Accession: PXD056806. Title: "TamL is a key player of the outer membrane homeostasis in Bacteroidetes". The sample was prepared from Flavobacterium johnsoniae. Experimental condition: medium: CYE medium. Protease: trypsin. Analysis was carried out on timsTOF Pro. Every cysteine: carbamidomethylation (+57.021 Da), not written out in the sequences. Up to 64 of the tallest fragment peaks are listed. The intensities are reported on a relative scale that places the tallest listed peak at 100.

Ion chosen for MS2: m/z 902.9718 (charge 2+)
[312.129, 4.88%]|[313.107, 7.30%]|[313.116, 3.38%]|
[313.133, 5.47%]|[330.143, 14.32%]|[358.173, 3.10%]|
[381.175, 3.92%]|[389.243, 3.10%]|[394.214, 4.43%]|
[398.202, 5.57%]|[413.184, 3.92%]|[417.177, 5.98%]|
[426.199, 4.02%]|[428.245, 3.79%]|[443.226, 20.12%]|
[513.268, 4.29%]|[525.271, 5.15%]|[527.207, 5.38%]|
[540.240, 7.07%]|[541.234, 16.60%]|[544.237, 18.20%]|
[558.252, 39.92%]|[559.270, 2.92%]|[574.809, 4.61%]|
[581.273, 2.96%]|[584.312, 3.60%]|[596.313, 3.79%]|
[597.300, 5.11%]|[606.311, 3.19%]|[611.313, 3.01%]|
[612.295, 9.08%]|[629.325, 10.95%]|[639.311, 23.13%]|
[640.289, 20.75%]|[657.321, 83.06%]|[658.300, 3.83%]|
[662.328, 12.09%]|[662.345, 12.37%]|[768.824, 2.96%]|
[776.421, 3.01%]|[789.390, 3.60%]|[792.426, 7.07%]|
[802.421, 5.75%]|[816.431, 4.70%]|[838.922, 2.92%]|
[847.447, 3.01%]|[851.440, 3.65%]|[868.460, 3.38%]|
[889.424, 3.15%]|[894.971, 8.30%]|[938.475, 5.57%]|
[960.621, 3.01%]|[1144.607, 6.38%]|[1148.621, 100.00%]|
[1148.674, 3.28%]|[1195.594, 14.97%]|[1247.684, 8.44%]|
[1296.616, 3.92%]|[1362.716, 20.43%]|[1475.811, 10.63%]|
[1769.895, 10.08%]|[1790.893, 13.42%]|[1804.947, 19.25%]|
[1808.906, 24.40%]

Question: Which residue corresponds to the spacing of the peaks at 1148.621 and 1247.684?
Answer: Here the gap is 99.063, a match for valine (V) with its residue mass of 99.068.

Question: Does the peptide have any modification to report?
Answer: No, nothing to report.

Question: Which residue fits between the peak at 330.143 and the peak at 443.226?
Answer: Between the peaks lies a gap of 113.083, matching leucine or isoleucine (L/I), for which the residue mass is 113.084.

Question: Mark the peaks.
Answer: 389.24: y(3) +EIK; 662.33: y(6) +GSE; 938.48: y(8) +YI; 1148.62: y(10) +PL; 574.81: y(10)²⁺; 1247.68: y(11) +V; 1362.72: y(12) +D; 1475.81: y(13) +I; 802.42: y(14)²⁺ +Q; 330.14: b(3) +NSQ; 443.23: b(4) +I; 558.25: b(5) +D; 657.32: b(6) +V; 312.13: b(3)-H2O; 313.12: b(3)-NH3; 426.20: b(4)-NH3; 540.24: b(5)-H2O; 541.23: b(5)-NH3; 639.31: b(6)-H2O; 640.29: b(6)-NH3; 629.33: a(6)

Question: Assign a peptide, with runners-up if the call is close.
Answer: NSQIDVPLYIGSEEIK
Estimated probability: 99%

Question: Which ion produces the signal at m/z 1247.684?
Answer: What appears at m/z 1247.684 is y(11), namely the last 11 residues (VPLYIGSEEIK), charge 1+.